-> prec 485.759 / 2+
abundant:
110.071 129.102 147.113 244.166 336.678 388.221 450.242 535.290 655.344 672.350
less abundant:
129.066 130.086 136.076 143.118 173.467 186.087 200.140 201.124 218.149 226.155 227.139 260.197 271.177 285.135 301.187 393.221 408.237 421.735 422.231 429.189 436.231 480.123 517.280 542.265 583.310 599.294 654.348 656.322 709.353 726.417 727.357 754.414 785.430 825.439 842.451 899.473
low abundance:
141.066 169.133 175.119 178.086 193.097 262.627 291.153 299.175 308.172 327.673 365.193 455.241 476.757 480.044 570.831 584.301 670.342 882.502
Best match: AGGLHFSGPK
Probability correct: 99%
Modified residues: none | Molecular formula: C44H67N13O12 | Matched intensity: 77% | Cleavages seen: 9 of 9 | Protein's organism: Homo sapiens | Peptide ends: one end was not made by the enzyme
Marked peaks: 110.07 -> Imm-H | 129.07 -> b2 | 129.10 -> y1-H2O | 130.09 -> y1-NH3 | 147.11 -> y1 | 186.09 -> b3 | 226.16 -> y2-H2O | 227.14 -> y2-NH3 | 244.17 -> y2 | 271.18 -> a4 | 285.14 -> internal HF | 299.18 -> b4 | 301.19 -> y3 | 308.17 -> internal GLH | 327.67 -> y6-H2O++ | 336.68 -> y6++ | 365.19 -> internal GGLH | 388.22 -> y4 | 393.22 -> y7++ | 408.24 -> a5 | 421.74 -> y8++ | 429.19 -> internal HFSG | 436.23 -> b5 | 450.24 -> y9++ | 455.24 -> internal GLHF | 476.76 -> parent-H2O++ | 517.28 -> y5-H2O | 535.29 -> y5 | 583.31 -> b6 | 654.35 -> y6-H2O | 670.34 -> b7 | 672.35 -> y6 | 709.35 -> b8-H2O | 727.36 -> b8 | 785.43 -> y7 | 825.44 -> y8-NH3 | 842.45 -> y8 | 899.47 -> y9

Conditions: Sample: Homo sapiens. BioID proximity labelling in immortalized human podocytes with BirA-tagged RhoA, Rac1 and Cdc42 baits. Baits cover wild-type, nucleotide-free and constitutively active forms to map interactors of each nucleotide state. Experimental condition: material: immortalized podocytes, streptavidin pulldown. The protease here was trypsin. Data acquired on Orbitrap Fusion.